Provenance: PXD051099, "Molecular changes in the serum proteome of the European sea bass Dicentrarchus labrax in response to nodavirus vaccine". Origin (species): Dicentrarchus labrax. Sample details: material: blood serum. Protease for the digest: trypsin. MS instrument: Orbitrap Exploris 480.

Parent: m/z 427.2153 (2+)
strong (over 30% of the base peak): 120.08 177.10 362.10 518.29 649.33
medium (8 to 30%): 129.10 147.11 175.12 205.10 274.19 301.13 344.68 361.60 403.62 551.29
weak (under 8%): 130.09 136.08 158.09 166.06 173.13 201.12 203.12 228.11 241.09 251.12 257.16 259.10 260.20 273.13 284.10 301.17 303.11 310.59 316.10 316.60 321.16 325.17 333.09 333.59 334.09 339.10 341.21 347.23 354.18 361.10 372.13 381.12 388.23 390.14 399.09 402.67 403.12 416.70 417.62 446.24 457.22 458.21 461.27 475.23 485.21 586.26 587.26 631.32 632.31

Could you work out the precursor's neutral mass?
The neutral mass is 852.416 Da, from (m/z − 1.00728) × 2.

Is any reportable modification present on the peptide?
The answer is no.

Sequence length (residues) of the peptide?
8 residues.

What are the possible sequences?
1. GFMGNSIK	0.99

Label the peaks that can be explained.
y1 (147.11); y2 (260.20); y3 (347.23); y4 (461.27); y5 (518.29); y6 (649.33); y6++ (325.17); b2 (205.10); y1-H2O (129.10); y1-NH3 (130.09); y6-H2O (631.32); y6-NH3 (632.31); a2 (177.10); internal SI-CO (173.13); internal SI (201.12); internal GNS-H2O (241.09); internal GNS (259.10); internal MGN (303.11); internal MGNS (390.14); imm(F) (120.08)

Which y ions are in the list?
y1, y2, y3, y4, y5 and y6.

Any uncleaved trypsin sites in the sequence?
Zero missed sites.